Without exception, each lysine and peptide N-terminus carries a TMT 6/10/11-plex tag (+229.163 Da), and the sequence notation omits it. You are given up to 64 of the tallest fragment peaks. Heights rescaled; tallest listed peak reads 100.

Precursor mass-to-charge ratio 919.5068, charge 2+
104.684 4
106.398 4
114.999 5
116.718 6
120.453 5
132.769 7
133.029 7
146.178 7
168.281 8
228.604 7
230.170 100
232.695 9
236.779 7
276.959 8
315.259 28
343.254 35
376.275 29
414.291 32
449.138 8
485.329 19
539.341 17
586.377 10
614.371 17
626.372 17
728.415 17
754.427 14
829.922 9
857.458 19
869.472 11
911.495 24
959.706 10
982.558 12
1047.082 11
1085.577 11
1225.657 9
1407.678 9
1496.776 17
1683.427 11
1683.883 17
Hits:
1. IAAENELNQSYK (confidence 99%)
Intensity explained: 59%
What each peak is:
230.170  whole tag
315.259  a1
343.254  b1
376.275  y1
414.291  b2
485.329  b3
539.341  y2
586.377  a4
614.371  b4
626.372  y3
728.415  b5
754.427  y4
857.458  b6

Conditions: The sample was sourced from Canis lupus familiaris. Sample details: strain: MDCK-II. The enzyme used for digestion was trypsin. Note that the instrument was Orbitrap Fusion Lumos.